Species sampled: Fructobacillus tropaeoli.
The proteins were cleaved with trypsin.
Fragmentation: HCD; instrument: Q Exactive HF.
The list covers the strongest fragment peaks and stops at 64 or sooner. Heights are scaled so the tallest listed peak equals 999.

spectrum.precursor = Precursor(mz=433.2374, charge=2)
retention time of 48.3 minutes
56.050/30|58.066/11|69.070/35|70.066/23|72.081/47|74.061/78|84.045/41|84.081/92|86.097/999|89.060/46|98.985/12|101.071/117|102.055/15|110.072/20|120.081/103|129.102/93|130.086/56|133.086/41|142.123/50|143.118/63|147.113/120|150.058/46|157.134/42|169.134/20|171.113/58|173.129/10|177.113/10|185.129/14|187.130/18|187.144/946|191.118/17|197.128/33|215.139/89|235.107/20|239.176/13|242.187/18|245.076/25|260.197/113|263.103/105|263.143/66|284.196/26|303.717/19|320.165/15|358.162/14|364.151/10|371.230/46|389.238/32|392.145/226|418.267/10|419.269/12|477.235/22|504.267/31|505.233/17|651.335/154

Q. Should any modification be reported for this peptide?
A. Modifications to report: none.

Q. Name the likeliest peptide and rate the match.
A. {"TIFDEIK": "99%"}

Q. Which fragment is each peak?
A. a1 at 74.061, immonium E-H2O at 84.045, immonium K-NH3 at 84.081, immonium L/I at 86.097, immonium E at 102.055, immonium F at 120.081, y1-H2O at 129.102, y1-NH3 at 130.086, y1 at 147.113, a2 at 187.144, b2-H2O at 197.128, b2 at 215.139, internal FD-CO at 235.107, y2-H2O at 242.187, internal DE at 245.076, y2 at 260.197, internal FD at 263.103, internal DEI at 358.162, y3-H2O at 371.230, y3 at 389.238, internal FDE at 392.145, b4 at 477.235, y4 at 504.267, internal IFDE at 505.233, y5 at 651.335

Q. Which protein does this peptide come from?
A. Uracil-DNA glycosylase (Udg4) (R53137_KAKDMLNK_00107, A0ABM9MLZ1), residues 2 to 8.

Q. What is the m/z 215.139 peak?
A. Peak m/z 215.139 -> b2: the first 2 residues (TI), charge 1+.

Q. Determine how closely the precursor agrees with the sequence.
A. We calculate m/z 433.2369, so the error is +1.1 ppm.

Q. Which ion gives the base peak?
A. m/z 86.097 corresponds to immonium L/I, i.e. the immonium ion of leucine or isoleucine.